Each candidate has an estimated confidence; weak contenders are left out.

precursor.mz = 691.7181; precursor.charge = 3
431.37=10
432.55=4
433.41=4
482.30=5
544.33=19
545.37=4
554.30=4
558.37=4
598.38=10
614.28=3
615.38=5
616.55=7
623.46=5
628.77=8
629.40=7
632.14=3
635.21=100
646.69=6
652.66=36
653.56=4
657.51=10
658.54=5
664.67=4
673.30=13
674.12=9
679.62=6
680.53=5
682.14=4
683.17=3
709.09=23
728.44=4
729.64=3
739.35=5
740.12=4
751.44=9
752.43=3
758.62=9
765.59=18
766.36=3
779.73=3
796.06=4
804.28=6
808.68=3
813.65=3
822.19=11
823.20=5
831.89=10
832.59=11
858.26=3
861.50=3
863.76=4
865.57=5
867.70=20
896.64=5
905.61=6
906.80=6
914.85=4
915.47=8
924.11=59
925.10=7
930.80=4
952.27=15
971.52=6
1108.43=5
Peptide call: LIIAFVDNDKTDAILNAAR [0.99]
Mods: none
Molecular formula: C92H153N25O29
Calculated mass: 2072.1266 Da
Error: +2.8 ppm
Bond coverage: 7 of 18
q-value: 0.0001
Measured neutral mass: 2072.132 Da
Stretches of unproven order: V6-D12, A13-I14, N16-R19
Annotated peaks:
431.37=10 (y4)
432.55=4 (y4 13C)
433.41=4 (none)
482.30=5 (none)
544.33=19 (y5)
545.37=4 (y5 13C)
554.30=4 (none)
558.37=4 (b5)
598.38=10 (none)
614.28=3 (none)
615.38=5 (none)
616.55=7 (none)
623.46=5 (none)
628.77=8 (none)
629.40=7 (none)
632.14=3 (none)
635.21=100 (none)
646.69=6 (none)
652.66=36 (none)
653.56=4 (none)
657.51=10 (y6 or b6)
658.54=5 (none)
664.67=4 (none)
673.30=13 (b12^2)
674.12=9 (none)
679.62=6 (none)
680.53=5 (none)
682.14=4 (none)
683.17=3 (none)
709.09=23 (y13^2 or b13^2)
728.44=4 (y7)
729.64=3 (none)
739.35=5 (none)
740.12=4 (none)
751.44=9 (none)
752.43=3 (none)
758.62=9 (y14^2)
765.59=18 (b14^2)
766.36=3 (none)
779.73=3 (none)
796.06=4 (none)
804.28=6 (none)
808.68=3 (none)
813.65=3 (none)
822.19=11 (b15^2)
823.20=5 (none)
831.89=10 (y15^2)
832.59=11 (none)
858.26=3 (none)
861.50=3 (none)
863.76=4 (none)
865.57=5 (none)
867.70=20 (y16^2)
896.64=5 (none)
905.61=6 (none)
906.80=6 (none)
914.85=4 (none)
915.47=8 (none)
924.11=59 (y17^2)
925.10=7 (none)
930.80=4 (none)
952.27=15 (none)
971.52=6 (none)
1108.43=5 (none)

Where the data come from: Species listed for the study: Bathymodiolus thermophilus and Bathymodiolus azoricus. The sample: material: gill tissue. The enzyme used for digestion was trypsin. MS2 resolution: low (0.5 m/z tolerance).